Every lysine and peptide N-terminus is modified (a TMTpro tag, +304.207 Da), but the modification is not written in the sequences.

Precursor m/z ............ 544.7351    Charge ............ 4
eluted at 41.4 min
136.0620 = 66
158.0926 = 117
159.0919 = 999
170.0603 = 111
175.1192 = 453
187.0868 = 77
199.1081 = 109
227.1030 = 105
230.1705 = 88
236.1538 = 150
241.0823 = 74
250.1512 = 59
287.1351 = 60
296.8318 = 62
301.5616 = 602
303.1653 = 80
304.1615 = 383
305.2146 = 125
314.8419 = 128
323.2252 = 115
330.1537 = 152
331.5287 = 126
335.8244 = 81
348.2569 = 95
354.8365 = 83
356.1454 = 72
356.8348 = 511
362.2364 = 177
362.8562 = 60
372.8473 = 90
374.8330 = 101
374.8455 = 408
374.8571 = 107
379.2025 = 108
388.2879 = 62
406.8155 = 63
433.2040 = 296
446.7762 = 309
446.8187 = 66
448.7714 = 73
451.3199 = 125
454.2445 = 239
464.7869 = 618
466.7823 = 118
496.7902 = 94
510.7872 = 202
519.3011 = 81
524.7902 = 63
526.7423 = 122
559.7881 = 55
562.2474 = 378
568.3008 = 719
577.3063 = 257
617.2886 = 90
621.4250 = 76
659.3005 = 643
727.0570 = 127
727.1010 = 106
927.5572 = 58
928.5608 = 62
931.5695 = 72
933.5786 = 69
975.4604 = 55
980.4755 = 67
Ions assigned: 158.0926: y1-NH3; 159.0919: imm(W); 175.1192: y1; 250.1512: b2 2+; 287.1351: y2-NH3; 304.1615: y2; 305.2146: tag ion; 330.1537: y5 2+; 356.1454: int. PEE; 362.2364: b1; 433.2040: y3; 562.2474: y4; 617.2886: b9-H3PO4 2+; 659.3005: y5
Sequence: GHGS(ph)RGS(ph)LDWPEEER (0.99)
PTMs: phosphorylation on S4 and phosphorylation on S7
Theoretical neutral mass: 2174.9108 Da
Precursor error: +0.2 ppm
Share of listed intensity explained: 35%
Backbone bonds with an ion: 7 of 14
Organism: Mus musculus
Neutral mass: 2174.911 Da

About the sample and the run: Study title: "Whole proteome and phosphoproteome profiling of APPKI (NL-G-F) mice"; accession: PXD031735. The biological source of the sample is Mus musculus. The sample: material: brain. The enzyme used for digestion was trypsin. Instrument = Q Exactive HF; fragmentation = HCD.